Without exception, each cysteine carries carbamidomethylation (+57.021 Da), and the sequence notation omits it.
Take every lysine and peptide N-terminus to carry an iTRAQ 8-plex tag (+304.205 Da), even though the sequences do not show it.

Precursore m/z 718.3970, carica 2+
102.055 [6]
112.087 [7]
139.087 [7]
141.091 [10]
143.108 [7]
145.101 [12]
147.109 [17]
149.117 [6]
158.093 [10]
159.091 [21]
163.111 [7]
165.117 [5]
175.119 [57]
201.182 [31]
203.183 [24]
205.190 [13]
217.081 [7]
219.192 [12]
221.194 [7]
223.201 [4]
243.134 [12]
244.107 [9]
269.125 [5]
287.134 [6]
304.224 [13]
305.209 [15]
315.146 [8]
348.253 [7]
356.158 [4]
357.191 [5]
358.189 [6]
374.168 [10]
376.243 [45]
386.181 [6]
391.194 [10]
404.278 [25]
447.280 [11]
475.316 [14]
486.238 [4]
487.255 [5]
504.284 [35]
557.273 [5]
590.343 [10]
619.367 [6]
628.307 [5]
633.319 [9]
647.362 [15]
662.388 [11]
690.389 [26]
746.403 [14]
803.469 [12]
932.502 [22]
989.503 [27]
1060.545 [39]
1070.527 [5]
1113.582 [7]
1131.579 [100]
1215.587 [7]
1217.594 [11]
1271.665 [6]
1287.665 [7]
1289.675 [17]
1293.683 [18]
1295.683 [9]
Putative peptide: AAGWLELSER, probability 0.99
Mods: only the fixed ones
Molecular formula: C57[13C]7H102N17[15N]O19
Error: +1.4 ppm
Share of listed intensity explained: 49%
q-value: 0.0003
Order not fixed by the main ion series: G3-W4, S8-E9
Peak labels:
102.055 [6] [immonium E]
112.087 [7] [immonium R-NH3]
139.087 [7] [unknown]
141.091 [10] [unknown]
143.108 [7] [unknown]
145.101 [12] [unknown]
147.109 [17] [unknown]
149.117 [6] [unknown]
158.093 [10] [y1-NH3+]
159.091 [21] [immonium W]
163.111 [7] [unknown]
165.117 [5] [unknown]
175.119 [57] [y1+]
201.182 [31] [unknown]
203.183 [24] [unknown]
205.190 [13] [unknown]
217.081 [7] [int(SE)]
219.192 [12] [unknown]
221.194 [7] [unknown]
223.201 [4] [unknown]
243.134 [12] [int(LE)]
244.107 [9] [int(GW)]
269.125 [5] [unknown]
287.134 [6] [y2-NH3+]
304.224 [13] [unknown]
305.209 [15] [tag ion]
315.146 [8] [int(AGW)]
348.253 [7] [a1+]
356.158 [4] [unknown]
357.191 [5] [int(GWL)]
358.189 [6] [unknown]
374.168 [10] [y3-NH3+]
376.243 [45] [b1+]
386.181 [6] [unknown]
391.194 [10] [y3+]
404.278 [25] [unknown]
447.280 [11] [b2+]
475.316 [14] [unknown]
486.238 [4] [unknown]
487.255 [5] [y4-NH3+]
504.284 [35] [y4+]
557.273 [5] [unknown]
590.343 [10] [unknown]
619.367 [6] [unknown]
628.307 [5] [unknown]
633.319 [9] [y5+]
647.362 [15] [unknown]
662.388 [11] [a4+]
690.389 [26] [b4+]
746.403 [14] [y6+]
803.469 [12] [b5+]
932.502 [22] [b6+]
989.503 [27] [y8+]
1060.545 [39] [y9+]
1070.527 [5] [unknown]
1113.582 [7] [unknown]
1131.579 [100] [unknown]
1215.587 [7] [unknown]
1217.594 [11] [unknown]
1271.665 [6] [unknown]
1287.665 [7] [unknown]
1289.675 [17] [unknown]
1293.683 [18] [unknown]
1295.683 [9] [unknown]

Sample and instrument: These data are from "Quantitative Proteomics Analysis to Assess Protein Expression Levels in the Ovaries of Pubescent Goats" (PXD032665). The sample is from Capra hircus. Sample conditions: strain: Anhui white goat; material: ovary; itraq mix: prepubertal and pubertal ovaries. The protease used was trypsin. The instrument in this experiment was Q Exactive HF.